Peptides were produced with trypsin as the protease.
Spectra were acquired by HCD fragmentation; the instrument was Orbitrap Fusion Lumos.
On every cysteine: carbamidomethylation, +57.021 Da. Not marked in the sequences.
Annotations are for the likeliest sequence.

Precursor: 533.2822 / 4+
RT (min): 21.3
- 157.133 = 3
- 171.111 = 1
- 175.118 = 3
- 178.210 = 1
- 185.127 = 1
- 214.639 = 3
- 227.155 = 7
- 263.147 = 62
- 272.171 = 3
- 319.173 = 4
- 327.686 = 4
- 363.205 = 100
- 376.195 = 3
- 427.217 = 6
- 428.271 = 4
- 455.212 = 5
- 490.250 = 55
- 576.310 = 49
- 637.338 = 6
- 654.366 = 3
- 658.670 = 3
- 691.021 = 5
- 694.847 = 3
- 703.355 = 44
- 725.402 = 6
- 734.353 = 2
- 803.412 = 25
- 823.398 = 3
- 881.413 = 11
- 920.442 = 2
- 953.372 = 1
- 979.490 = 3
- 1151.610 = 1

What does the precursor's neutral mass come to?
The value is 2129.100 Da, the product of (m/z − 1.00728) and 4.

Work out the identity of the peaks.
y1	175.118
y2	272.171
y3	428.271
y3++	214.639
y5	654.366
y5++	327.686
y6	725.402
y6++	363.205
y10	1151.610
y10++	576.310
y14++	803.412
y17+++	658.670
b4++	263.147
b6++	376.195
b8	979.490
b8++	490.250
b12++	703.355
y5-NH3	637.338
y5-NH3++	319.173
y7-NH3	823.398
b6-NH3	734.353
b12-NH3++	694.847
LDPT internal	427.217
DPEL internal	455.212

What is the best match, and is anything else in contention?
  RPRDPELDPTLDAPERPR (0.99)

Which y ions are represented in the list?
y1, y2, y3, y5, y6, y10, y14 and y17.

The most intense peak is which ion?
That's y6++ at m/z 363.205, in other words the last 6 residues (APERPR), charge 2+.

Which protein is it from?
DUF6542 domain-containing protein (MSMEI_5086, I7FJM2), residues 256 to 273; number of other genes with the same peptide: 1.